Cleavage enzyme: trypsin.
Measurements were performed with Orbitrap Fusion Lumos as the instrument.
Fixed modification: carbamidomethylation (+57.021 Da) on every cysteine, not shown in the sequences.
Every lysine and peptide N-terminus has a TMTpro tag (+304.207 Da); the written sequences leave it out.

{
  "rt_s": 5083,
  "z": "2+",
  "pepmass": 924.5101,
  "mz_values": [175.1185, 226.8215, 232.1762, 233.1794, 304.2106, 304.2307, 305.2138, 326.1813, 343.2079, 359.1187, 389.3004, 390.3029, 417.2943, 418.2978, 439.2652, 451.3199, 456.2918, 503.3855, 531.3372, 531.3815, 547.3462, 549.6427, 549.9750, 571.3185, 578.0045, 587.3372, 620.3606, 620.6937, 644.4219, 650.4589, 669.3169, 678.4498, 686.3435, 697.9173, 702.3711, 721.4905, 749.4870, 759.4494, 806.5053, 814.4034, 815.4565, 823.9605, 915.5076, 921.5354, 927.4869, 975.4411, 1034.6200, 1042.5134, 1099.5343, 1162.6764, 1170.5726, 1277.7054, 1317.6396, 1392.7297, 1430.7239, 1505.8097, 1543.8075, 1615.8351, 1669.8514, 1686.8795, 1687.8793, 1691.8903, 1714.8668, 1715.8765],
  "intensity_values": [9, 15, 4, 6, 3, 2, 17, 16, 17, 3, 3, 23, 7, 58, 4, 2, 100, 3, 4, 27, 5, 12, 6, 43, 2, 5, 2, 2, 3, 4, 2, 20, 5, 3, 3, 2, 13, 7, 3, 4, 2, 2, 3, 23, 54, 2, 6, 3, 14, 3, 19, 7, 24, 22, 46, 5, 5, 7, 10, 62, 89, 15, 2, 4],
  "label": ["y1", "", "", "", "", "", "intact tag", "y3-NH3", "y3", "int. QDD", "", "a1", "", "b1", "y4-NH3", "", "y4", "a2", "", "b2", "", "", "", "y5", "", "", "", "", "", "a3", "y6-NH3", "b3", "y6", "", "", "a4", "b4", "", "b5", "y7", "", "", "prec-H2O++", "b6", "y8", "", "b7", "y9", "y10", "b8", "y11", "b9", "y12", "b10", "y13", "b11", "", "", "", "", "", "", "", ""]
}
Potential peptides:
#1 ILFAGDLQDDLPAR, probability 0.99
PTMs: only the fixed ones
Formula: C77[13C]7H135N19[15N]2O25
Calculated mass: 1847.0114 Da
Bonds covered: 12 of 13
Observed mass: 1847.006 Da